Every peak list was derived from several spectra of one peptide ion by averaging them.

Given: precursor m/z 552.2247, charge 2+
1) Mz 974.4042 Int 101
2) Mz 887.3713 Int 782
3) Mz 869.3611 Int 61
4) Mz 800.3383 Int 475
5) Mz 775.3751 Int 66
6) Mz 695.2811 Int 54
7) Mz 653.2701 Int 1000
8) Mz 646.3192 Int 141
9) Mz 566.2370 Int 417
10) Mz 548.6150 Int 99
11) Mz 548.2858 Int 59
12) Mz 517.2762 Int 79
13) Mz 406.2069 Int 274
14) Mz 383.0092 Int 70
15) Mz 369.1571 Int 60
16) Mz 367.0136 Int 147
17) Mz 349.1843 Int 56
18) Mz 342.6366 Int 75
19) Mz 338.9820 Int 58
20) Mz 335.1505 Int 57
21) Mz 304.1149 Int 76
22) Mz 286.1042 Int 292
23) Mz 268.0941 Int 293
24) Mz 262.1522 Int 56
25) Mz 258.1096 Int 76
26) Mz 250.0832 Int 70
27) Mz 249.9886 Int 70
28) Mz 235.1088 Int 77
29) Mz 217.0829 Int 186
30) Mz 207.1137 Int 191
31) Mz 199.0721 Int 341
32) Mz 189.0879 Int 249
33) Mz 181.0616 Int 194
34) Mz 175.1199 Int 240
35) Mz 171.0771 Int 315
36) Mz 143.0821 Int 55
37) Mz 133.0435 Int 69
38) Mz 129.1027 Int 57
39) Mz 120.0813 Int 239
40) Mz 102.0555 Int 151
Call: (ac)-SSSFSC(cam)GSSR (confidence 0.99)
Mods: acetylation on the N-terminus and carbamidomethylation on C6
Matched intensity: 72%
Protein: Keratin, type II cuticular Hb5 (KRT85, P78386)
Protein positions: 493-502
Annotated peaks:
102.0555 a1
120.0813 imm(F)
133.0435 imm(C(cam))
175.1199 y1
189.0879 a2
199.0721 b2-H2O
207.1137 int SF-CO
217.0829 b2
235.1088 int SF
262.1522 y2
286.1042 b3-H2O
304.1149 b3
349.1843 y3
406.2069 y4
566.2370 y5
653.2701 y6
800.3383 y7
869.3611 y8-H2O
887.3713 y8
974.4042 y9

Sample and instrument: Species: Homo sapiens. Fragmentation technique: HCD.